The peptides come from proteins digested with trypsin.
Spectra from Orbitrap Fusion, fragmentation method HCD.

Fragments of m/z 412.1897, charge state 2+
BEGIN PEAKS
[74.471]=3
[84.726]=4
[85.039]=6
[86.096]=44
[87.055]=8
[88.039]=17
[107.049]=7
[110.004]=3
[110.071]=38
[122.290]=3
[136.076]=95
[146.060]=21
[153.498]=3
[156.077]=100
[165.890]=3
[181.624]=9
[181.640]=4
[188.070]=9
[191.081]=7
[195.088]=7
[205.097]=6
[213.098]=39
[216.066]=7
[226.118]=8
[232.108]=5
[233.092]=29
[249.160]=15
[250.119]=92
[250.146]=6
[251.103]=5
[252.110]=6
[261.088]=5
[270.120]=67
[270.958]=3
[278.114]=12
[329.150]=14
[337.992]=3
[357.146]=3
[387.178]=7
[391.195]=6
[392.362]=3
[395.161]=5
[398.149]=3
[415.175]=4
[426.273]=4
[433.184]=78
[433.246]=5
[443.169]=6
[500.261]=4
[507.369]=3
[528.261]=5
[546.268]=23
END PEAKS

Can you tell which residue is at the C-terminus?
That is histidine (H).

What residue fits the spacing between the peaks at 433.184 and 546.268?
The peaks are 113.084 apart, matching leucine or isoleucine (L/I) with residue mass 113.084.

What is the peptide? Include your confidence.
NYIYGGH (confidence 0.98)

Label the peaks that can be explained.
156.08,y1
213.10,y2
270.12,y3
433.18,y4
546.27,y5
278.11,b2
391.20,b3
195.09,y2-H2O
252.11,y3-H2O
415.18,y4-H2O
261.09,b2-NH3
87.06,a1
250.12,a2
86.10,immonium L/I
110.07,immonium H
136.08,immonium Y

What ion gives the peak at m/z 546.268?
m/z 546.268 is y5: the last 5 residues (IYGGH), charge 1+.

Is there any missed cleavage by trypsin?
No.

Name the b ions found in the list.
b2 and b3.